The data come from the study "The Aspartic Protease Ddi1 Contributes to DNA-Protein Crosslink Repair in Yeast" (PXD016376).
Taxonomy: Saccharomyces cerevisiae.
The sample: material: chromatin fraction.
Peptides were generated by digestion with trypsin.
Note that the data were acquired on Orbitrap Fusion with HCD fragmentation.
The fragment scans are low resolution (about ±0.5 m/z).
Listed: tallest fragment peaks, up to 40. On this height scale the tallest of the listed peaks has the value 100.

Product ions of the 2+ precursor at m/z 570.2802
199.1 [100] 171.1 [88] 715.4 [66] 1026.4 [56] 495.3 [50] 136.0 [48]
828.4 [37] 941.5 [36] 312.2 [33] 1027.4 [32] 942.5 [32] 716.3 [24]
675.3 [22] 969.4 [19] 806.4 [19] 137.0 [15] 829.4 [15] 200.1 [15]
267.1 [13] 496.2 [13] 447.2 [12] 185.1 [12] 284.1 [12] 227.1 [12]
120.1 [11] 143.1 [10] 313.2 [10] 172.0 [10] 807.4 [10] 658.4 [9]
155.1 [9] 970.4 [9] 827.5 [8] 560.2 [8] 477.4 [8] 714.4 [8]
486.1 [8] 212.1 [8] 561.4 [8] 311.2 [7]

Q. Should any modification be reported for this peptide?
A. The answer is yes: a heavy SILAC label on K9.

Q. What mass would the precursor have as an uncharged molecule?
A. 1138.546 Da, found by subtracting 1.00728 from the m/z and multiplying the difference by 2.

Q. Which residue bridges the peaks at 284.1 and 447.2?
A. They sit 163.1 apart, and that matches tyrosine (Y) (residue mass 163.1).

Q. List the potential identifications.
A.
  IGYMDLYEK(+8) [confident]

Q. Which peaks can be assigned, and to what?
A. 136.0 immonium Y, 143.1 a2, 155.1 y1, 171.1 b2, 267.1 y2-NH3, 284.1 y2, 447.2 y3, 560.2 y4, 675.3 y5, 806.4 y6, 807.4 y6 iso1, 969.4 y7, 970.4 y7 iso1, 1026.4 y8, 1027.4 y8 iso1

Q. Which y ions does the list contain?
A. y1, y2, y3, y4, y5, y6, y7 and y8.

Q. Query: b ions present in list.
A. b2.

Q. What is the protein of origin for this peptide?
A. Chromatin structure-remodeling complex protein RSC58 (RSC58, Q07979), residues 314 to 322.